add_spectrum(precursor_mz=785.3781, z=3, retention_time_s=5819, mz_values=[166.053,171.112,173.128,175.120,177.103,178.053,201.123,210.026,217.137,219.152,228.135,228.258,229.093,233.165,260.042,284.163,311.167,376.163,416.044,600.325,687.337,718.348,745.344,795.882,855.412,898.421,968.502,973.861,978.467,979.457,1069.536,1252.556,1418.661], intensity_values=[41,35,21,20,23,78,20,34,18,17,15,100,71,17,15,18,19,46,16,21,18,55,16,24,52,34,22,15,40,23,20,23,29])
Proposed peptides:
#1 NNFALGFTASDFTLHSAVDNGR (90%)
Calculated monoisotopic mass: 2353.1087 Da
Precursor mass error: +1.6 ppm
Intensity explained: 35%
Cleavages seen: 10 of 21
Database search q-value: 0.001
Neutral mass: 2353.112 Da
Fragment annotation:
m/z 229.093: b2
m/z 718.348: y7
m/z 855.412: y8
m/z 376.163: b3
m/z 1418.661: y13
m/z 795.882: y15++
m/z 968.502: y9
m/z 175.120: y1
m/z 1069.536: y10
m/z 745.344: y14++

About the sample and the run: The sample under study is from Temnothorax nylanderi. Protease for the digest: trypsin. Fragment spectra were generated by HCD and measured on Q Exactive HF.